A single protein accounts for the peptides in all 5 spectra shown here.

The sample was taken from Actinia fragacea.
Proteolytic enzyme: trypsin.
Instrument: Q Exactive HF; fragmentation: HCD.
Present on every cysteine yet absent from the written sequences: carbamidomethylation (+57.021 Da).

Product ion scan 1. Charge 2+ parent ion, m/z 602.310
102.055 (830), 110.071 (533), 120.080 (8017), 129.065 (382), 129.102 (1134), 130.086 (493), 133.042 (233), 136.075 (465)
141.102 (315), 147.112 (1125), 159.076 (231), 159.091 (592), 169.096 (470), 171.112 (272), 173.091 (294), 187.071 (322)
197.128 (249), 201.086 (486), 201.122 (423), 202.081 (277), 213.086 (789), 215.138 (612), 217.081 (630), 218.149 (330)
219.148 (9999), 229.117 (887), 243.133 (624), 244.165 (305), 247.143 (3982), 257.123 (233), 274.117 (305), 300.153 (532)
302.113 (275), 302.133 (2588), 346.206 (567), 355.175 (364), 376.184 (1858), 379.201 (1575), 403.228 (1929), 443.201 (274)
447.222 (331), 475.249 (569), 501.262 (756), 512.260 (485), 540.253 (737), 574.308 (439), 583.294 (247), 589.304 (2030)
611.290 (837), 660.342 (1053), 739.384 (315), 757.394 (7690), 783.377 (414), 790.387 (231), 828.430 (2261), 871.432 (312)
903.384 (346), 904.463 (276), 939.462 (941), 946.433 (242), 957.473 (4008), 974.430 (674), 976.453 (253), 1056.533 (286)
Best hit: FVEAPAWGGAAK
Probability correct: 0.99
Peak assignments: [(102.055, "immonium E"), (120.080, "immonium F"), (129.065, "int(GA)"), (129.102, "y1-H2O"), (130.086, "y1-NH3"), (141.102, "int(AP-CO)"), (147.112, "y1"), (159.091, "immonium W"), (169.096, "int(AP)"), (173.091, "int(EA-CO)"), (201.086, "int(EA)"), (201.122, "y2-NH3"), (218.149, "y2"), (219.148, "a2"), (229.117, "int(VE)"), (247.143, "b2"), (257.123, "int(GGAA)"), (300.153, "int(VEA)"), (346.206, "y4"), (355.175, "int(PAW)"), (376.184, "b3"), (379.201, "y8²⁺"), (403.228, "y5"), (447.222, "b4"), (540.253, "int(PAWGGA)"), (589.304, "y6"), (660.342, "y7"), (757.394, "y8"), (783.377, "b7-H2O"), (828.430, "y9"), (939.462, "y10-H2O"), (957.473, "y10"), (1056.533, "y11")]

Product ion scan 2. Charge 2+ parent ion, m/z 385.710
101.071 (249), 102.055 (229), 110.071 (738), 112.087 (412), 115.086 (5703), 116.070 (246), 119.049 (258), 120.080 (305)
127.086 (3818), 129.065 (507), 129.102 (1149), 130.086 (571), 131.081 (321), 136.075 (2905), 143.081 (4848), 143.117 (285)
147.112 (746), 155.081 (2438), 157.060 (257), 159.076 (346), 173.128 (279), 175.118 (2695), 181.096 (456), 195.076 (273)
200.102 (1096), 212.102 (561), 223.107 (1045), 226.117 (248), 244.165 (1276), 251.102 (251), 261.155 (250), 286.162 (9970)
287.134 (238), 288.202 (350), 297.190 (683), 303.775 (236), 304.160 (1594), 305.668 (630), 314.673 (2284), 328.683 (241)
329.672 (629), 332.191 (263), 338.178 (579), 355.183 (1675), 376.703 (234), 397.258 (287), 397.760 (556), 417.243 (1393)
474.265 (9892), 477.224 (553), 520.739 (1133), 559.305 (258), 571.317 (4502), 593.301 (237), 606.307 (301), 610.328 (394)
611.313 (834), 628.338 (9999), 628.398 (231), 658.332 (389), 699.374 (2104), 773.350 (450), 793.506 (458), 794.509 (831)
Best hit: AAGPGLER
Probability correct: 0.99
Peak assignments: [(101.071, "int(AG-CO)"), (102.055, "immonium E"), (112.087, "immonium R-NH3"), (115.086, "a2"), (127.086, "int(GP-CO)"), (129.065, "int(AG)"), (143.081, "b2"), (155.081, "int(GP)"), (175.118, "y1"), (200.102, "b3"), (212.102, "int(GPG)"), (226.117, "int(AGP)"), (286.162, "y5²⁺"), (287.134, "y2-NH3"), (304.160, "y2"), (305.668, "y6-H2O²⁺"), (314.673, "y6²⁺"), (376.703, "prec-H2O²⁺"), (417.243, "y3"), (474.265, "y4"), (571.317, "y5"), (610.328, "y6-H2O"), (611.313, "y6-NH3"), (628.338, "y6"), (699.374, "y7")]

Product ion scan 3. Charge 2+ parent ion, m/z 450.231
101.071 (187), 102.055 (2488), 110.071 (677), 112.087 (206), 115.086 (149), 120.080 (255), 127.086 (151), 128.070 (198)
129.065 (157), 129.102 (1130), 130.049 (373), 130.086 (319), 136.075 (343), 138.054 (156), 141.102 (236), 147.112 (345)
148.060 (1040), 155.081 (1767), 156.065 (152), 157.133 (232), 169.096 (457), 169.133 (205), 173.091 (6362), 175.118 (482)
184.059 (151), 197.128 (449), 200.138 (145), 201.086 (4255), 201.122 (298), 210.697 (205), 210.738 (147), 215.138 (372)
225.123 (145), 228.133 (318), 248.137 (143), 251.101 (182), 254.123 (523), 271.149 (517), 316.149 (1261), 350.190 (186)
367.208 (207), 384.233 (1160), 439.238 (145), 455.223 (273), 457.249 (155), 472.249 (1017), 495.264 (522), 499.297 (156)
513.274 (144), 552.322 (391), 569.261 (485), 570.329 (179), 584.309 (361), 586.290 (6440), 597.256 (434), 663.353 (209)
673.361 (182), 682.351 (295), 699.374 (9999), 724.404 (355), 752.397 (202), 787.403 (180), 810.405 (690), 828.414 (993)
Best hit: AEINRPAE
Probability correct: 0.99
Peak assignments: [(102.055, "immonium E"), (112.087, "immonium R-NH3"), (130.049, "y1-H2O"), (141.102, "int(PA-CO)"), (148.060, "y1"), (169.096, "int(PA)"), (173.091, "a2"), (200.138, "int(IN-CO)"), (201.086, "b2"), (228.133, "int(IN)"), (271.149, "int(NR)"), (316.149, "y3"), (350.190, "y6²⁺"), (384.233, "int(INR)"), (439.238, "int(NRPA)"), (455.223, "y4-NH3"), (472.249, "y4"), (513.274, "int(EINR)"), (569.261, "y5-NH3"), (584.309, "b5"), (586.290, "y5"), (663.353, "b6-H2O"), (682.351, "y6-NH3"), (699.374, "y6"), (724.404, "a7"), (752.397, "b7"), (810.405, "y7-H2O"), (828.414, "y7")]

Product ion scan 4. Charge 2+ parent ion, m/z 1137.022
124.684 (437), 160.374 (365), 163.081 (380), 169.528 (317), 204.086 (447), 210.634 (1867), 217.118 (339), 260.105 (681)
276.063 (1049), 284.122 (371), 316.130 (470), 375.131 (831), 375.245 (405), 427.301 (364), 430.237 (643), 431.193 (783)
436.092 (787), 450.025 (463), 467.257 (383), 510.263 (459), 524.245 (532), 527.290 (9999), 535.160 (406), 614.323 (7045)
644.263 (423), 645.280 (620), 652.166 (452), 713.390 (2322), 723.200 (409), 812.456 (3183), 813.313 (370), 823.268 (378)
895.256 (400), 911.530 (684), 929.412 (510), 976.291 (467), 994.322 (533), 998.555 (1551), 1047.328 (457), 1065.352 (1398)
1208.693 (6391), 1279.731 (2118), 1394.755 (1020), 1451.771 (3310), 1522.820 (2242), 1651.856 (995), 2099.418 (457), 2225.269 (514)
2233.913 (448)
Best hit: VCDCSEAGDAPLSVVVSPPTGR
Probability correct: 0.99
Peak assignments: [(260.105, "b2"), (276.063, "int(CD)"), (284.122, "int(DAP)"), (375.131, "b3"), (430.237, "y4"), (436.092, "int(CDC)"), (510.263, "y5-NH3"), (527.290, "y5"), (535.160, "b4"), (614.323, "y6"), (713.390, "y7"), (812.456, "y8"), (911.530, "y9"), (994.322, "b9"), (998.555, "y10"), (1065.352, "b10"), (1208.693, "y12"), (1279.731, "y13"), (1394.755, "y14"), (1451.771, "y15"), (1522.820, "y16"), (1651.856, "y17")]

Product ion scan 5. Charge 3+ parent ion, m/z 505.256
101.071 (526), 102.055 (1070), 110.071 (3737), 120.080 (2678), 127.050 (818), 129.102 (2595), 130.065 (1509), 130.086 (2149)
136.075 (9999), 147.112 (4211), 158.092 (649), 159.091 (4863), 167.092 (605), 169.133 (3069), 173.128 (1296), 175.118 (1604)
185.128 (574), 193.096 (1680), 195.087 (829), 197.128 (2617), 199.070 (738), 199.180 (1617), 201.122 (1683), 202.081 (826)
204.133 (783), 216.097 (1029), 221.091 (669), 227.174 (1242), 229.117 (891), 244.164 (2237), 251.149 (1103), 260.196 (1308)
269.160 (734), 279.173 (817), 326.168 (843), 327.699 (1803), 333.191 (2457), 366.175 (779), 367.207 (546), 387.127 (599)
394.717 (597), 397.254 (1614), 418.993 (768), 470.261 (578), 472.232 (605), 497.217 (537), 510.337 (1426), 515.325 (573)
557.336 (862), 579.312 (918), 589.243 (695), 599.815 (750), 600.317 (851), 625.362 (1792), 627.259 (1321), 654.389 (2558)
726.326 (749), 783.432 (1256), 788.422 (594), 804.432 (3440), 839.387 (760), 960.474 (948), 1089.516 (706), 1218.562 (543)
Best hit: VPVEEGDYDIHIK
Probability correct: 0.99
Peak assignments: [(102.055, "immonium E"), (110.071, "immonium H"), (129.102, "y1-H2O"), (130.086, "y1-NH3"), (136.075, "immonium Y"), (147.112, "y1"), (169.133, "a2"), (197.128, "b2"), (260.196, "y2"), (326.168, "int(PVE)"), (366.175, "int(DIH)"), (394.717, "y6²⁺"), (397.254, "y3"), (472.232, "y8-NH3²⁺"), (510.337, "y4"), (625.362, "y5"), (627.259, "int(PVEEGD)"), (726.326, "b7"), (788.422, "y6"), (960.474, "y8"), (1089.516, "y9"), (1218.562, "y10")]

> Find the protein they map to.
Filamin-A-like (LOC116305872, A0A6P8IWE9, Actinia tenebrosa).